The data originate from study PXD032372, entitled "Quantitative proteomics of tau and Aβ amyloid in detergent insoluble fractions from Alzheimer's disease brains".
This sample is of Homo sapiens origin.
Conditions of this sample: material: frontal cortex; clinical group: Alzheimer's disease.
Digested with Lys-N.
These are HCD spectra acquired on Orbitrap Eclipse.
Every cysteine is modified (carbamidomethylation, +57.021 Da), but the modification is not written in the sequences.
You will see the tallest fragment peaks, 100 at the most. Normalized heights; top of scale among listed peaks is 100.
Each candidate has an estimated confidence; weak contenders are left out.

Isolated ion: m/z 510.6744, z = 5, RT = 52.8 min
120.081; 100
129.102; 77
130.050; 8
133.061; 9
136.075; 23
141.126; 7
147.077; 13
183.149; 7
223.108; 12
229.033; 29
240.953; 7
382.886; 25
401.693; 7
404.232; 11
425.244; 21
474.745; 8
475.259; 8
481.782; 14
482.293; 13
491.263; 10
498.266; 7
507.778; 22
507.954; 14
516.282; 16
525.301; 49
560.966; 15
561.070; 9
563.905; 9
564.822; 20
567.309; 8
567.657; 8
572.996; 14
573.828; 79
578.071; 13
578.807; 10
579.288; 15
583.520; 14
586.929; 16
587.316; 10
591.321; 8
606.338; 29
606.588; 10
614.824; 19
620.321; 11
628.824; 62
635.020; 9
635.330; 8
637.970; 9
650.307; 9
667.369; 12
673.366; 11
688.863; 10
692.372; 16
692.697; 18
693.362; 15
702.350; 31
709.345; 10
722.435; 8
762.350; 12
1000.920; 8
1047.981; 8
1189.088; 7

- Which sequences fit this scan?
  KAGFAGDDAPRAVFPSIVGRPRHQ [99%]

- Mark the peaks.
  b3-H2O++ at 120.081, y10++ at 573.828, b13++ at 628.824, y9++ at 525.301, b14++ at 702.350, y10+++ at 382.886, y7++ at 425.244, y10-H2O++ at 564.822, y19+++ at 692.372, b14-H2O++ at 693.362, b12++ at 579.288, y8++ at 481.782, y15+++ at 572.996, y1 at 147.077, b8 at 762.350, b13-NH3++ at 620.321, y18+++ at 673.366, b4 at 404.232, y17+++ at 635.020, y1-NH3 at 130.050, b5 at 475.259

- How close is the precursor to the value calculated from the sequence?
  The error is -2.2 ppm, given a calculated m/z of 510.6755.

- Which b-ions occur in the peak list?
  b4, b5, b8, b12, b13 and b14.

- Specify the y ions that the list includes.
  y1, y7, y8, y9, y10, y15, y17, y18 and y19.